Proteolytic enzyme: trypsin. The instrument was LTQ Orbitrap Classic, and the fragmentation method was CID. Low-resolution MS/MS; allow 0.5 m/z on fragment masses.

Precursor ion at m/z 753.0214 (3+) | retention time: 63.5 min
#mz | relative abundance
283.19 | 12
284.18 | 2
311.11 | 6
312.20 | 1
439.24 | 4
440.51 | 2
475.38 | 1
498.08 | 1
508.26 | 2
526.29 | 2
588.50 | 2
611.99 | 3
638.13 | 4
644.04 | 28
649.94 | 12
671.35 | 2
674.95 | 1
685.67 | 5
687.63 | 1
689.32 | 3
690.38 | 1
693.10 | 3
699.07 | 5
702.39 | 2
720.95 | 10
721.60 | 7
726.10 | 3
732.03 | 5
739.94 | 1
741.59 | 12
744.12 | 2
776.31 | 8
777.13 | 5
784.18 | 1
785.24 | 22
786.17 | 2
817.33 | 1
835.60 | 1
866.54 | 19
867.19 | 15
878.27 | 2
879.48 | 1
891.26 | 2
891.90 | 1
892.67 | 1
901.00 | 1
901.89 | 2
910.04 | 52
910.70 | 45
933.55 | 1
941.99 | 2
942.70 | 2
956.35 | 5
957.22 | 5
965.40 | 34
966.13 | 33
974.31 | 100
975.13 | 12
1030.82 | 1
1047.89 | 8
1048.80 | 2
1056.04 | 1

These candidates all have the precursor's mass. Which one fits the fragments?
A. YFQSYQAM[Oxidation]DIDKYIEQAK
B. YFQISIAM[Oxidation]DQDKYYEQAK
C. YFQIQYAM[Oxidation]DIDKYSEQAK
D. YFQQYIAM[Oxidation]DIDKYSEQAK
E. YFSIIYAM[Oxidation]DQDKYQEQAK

The answer is A, YFQSYQAM[Oxidation]DIDKYIEQAK.

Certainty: 99%
Annotated peaks: a2 283.19, b2 311.11, b3 439.24, y7^2+ 440.51, b4 526.29, y10^2+ 611.99, y16-18^3+ or y16-17^3+ 644.04, y16^3+ 649.94, y11^2+ 685.67, b5 689.32, b5 M+1 690.38, y12^2+ 720.95, y13-18^2+ or y13-17^2+ 776.31, y13^2+ 785.24, y14^2+ 866.54, y15^2+ 910.04, b15^2+ 956.35, y16^2+ 974.31